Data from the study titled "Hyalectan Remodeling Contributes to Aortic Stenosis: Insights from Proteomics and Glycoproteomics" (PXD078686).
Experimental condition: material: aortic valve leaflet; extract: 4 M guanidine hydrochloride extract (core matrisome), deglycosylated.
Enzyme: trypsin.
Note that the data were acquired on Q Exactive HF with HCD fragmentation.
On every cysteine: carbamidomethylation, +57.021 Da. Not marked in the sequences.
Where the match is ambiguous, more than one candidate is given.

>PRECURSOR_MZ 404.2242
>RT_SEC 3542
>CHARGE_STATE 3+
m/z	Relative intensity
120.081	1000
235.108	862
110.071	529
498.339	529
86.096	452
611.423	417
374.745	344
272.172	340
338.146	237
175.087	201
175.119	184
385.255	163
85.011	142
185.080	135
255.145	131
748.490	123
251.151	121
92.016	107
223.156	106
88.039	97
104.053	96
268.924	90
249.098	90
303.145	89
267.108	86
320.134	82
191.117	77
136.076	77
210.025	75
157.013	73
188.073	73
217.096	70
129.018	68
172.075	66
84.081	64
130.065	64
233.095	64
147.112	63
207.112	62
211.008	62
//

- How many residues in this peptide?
  The peptide has 10 residues.

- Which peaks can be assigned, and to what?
  y1 +R (175.119) | y2 +P (272.172) | y3 +I (385.255) | y4 +L (498.339) | y5 +L (611.423) | y6 +H (748.490) | y6^2 (374.745) | y2-17 (255.145) | a1 (88.039) | a2 (235.108) | internal HL-28 (223.156) | internal EH-18 (249.098) | internal HL (251.151) | internal EH (267.108) | internal AEH-18 (320.134) | internal AEH (338.146) | L/I immonium (86.096) | H immonium (110.071) | F immonium (120.081)

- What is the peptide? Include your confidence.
  DFAEHLLIPR
Confidence: very strong
Alternative assignments: none

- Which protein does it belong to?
  Vitamin K-dependent protein Z (PROZ, P22891), residues 286 to 295.

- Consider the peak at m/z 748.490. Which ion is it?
  Peak m/z 748.490 -> y6: the last 6 residues (HLLIPR), charge 1+.

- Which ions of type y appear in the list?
  y1, y2, y3, y4, y5 and y6.

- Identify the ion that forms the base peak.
  Identity of m/z 120.081: F immonium - the immonium ion of phenylalanine.